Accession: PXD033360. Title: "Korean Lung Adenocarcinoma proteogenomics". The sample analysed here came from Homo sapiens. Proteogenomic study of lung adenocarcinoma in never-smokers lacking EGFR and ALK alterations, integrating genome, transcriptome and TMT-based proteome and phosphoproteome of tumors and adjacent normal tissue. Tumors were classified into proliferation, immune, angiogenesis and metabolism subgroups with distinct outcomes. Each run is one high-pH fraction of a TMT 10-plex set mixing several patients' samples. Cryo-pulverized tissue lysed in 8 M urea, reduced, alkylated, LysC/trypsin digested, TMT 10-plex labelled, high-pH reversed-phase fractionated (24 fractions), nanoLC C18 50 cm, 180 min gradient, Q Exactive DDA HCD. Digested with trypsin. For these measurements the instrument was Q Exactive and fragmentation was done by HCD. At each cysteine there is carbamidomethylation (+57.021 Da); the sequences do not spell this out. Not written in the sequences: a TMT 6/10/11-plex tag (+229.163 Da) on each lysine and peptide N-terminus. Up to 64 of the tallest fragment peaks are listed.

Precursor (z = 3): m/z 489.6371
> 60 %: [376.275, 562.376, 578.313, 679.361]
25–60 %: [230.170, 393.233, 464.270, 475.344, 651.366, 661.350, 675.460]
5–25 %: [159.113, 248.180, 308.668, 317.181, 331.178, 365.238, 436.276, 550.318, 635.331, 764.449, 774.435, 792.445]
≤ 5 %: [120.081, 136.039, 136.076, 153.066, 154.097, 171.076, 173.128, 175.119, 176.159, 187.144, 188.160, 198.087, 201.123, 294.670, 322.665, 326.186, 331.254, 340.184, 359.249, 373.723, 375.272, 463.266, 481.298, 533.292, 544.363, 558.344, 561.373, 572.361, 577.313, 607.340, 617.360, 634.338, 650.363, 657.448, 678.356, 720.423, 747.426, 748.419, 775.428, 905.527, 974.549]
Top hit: YANTLLSVK, probability 99%
Modifications: only the fixed ones | Molecular formula: C62[13C]8H117N13[15N]2O18 | Calculated mass: 1465.8910 Da | Precursor error: -1.0 ppm | Cleavages seen: 8 of 8 | Source protein: Ras GTPase-activating-like protein IQGAP2 (IQGAP2, Q13576) | Residues: 412-420 | Species: Homo sapiens | Residues the ladder does not order: none
Ion assignments: [(376.275, "y1 +K"), (475.344, "y2 +V"), (562.376, "y3 +S"), (675.460, "y4 +L"), (393.233, "b1 +Y"), (464.270, "b2 +A"), (578.313, "b3 +N"), (679.361, "b4 +T"), (792.445, "b5 +L"), (905.527, "b6 +L"), (359.249, "y1-17"), (544.363, "y3-18"), (657.448, "y4-18"), (661.350, "b4-18"), (774.435, "b5-18"), (974.549, "b7-18"), (365.238, "a1"), (436.276, "a2"), (550.318, "a3"), (651.366, "a4"), (764.449, "a5"), (173.128, "int LS-28"), (201.123, "int LS"), (136.076, "immonium Y"), (230.170, "intact tag")]